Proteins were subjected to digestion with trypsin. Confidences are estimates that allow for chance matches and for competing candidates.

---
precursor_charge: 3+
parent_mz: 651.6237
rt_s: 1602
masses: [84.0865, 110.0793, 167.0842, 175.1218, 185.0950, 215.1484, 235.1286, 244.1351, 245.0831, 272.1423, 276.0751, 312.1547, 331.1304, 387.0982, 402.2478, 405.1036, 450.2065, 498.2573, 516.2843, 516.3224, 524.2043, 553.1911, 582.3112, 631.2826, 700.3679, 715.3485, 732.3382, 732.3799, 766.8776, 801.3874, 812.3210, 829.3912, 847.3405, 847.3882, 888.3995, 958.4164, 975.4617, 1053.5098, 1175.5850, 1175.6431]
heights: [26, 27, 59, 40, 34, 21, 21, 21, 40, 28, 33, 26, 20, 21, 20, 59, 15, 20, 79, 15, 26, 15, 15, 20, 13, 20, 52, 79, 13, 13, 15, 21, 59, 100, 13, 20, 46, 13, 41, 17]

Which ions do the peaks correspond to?
175.1218 (y1); 402.2478 (y3); 516.2843 (y4); 732.3799 (y6); 847.3882 (y7); 975.4617 (y8); 1175.5850 (y10); 766.8776 (y13²⁺); 272.1423 (y2-NH3); 715.3485 (y6-NH3); 829.3912 (y7-H2O); 700.3679 (y12-H2O²⁺); 387.0982 (int C[Carbamidomethyl]DE-H2O); 405.1036 (int C[Carbamidomethyl]DE)

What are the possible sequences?
EMC[Carbamidomethyl]DELSIKN[Deamidated]TDNLNR (prob. 98%)